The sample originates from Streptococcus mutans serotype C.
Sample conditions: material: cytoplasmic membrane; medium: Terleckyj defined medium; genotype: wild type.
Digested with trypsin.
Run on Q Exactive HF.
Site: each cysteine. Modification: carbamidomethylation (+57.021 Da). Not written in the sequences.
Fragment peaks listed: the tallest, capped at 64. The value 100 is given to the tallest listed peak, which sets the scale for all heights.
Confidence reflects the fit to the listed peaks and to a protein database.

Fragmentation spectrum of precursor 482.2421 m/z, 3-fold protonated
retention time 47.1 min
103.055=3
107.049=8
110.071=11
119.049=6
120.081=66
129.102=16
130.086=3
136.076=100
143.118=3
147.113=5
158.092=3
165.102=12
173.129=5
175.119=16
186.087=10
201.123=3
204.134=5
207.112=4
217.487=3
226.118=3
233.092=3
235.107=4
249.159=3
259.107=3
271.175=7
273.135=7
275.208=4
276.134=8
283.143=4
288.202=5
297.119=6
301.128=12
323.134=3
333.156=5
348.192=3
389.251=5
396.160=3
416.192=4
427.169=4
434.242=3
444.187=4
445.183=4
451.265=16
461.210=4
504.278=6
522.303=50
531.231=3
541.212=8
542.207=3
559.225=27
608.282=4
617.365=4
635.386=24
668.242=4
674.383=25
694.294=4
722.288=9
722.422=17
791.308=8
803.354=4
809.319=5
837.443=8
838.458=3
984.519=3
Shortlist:
  FQANFYGLDNKK [fairly confident, 90%]
Mods: none; Formula: C67H97N17O19; Theoretical neutral mass: 1443.7147 Da; Share of listed intensity explained: 45%; Species: Streptococcus mutans; Observed mass: 1443.704 Da
Explained peaks: 120.081 -> imm. F, 129.102 -> y1-H2O, 130.086 -> y1-NH3, 136.076 -> imm. Y, 147.113 -> y1, 158.092 -> int. AN-CO, 186.087 -> int. AN, 259.107 -> b2-NH3, 275.208 -> y2, 276.134 -> b2, 333.156 -> int. ANF, 389.251 -> y3, 444.187 -> b4-NH3, 461.210 -> b4, 504.278 -> y4, 608.282 -> b5, 617.365 -> y5, 674.383 -> y6, 837.443 -> y7, 984.519 -> y8
Probable second peptide in the scan: HYGSNYSIAYLR, charge 3, m/z 481.91; its peaks: 175.119 -> y1, 288.202 -> y2, 301.128 -> b2, 445.183 -> b4, 451.265 -> y3, 522.303 -> y4, 559.225 -> b5, 635.386 -> y5, 722.288 -> b6, 722.422 -> y6, 809.319 -> b7